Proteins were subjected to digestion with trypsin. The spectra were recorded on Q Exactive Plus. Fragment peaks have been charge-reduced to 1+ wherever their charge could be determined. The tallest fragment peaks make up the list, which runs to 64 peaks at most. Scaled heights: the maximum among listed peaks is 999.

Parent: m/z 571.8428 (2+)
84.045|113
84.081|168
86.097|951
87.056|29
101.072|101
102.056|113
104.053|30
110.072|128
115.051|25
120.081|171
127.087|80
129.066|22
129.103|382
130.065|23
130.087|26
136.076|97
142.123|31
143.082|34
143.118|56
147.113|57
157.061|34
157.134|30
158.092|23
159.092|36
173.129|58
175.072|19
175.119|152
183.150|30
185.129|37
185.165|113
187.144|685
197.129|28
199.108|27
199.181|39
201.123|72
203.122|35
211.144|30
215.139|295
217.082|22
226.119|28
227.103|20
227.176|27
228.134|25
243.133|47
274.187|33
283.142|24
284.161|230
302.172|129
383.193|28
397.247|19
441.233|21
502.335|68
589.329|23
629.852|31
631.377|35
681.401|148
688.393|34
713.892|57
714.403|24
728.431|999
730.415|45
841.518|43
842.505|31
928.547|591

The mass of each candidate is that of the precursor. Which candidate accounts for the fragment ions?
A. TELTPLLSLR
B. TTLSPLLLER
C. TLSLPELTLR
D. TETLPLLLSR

Option C, TLSLPELTLR. The counts of b and y ions that match are 1 for A, 1 for B, 8 for C and 1 for D.

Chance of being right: 99%
Labelled peaks: imm. E-H2O 84.045, imm. L/I 86.097, imm. E 102.056, y(1)-NH3 158.092, internal LS-CO 173.129, y(1) 175.119, internal LP-CO 183.150, a(2) 187.144, b(2)-H2O 197.129, internal PE-CO 199.108, internal LS 201.123, internal LP 211.144, b(2) 215.139, internal PE 227.103, internal EL 243.133, b(3)-H2O 284.161, b(3) 302.172, b(4)-H2O 397.247, internal PELT 441.233, y(4) 502.335, y(5) 631.377, y(6) 728.431, y(7) 841.518, y(8) 928.547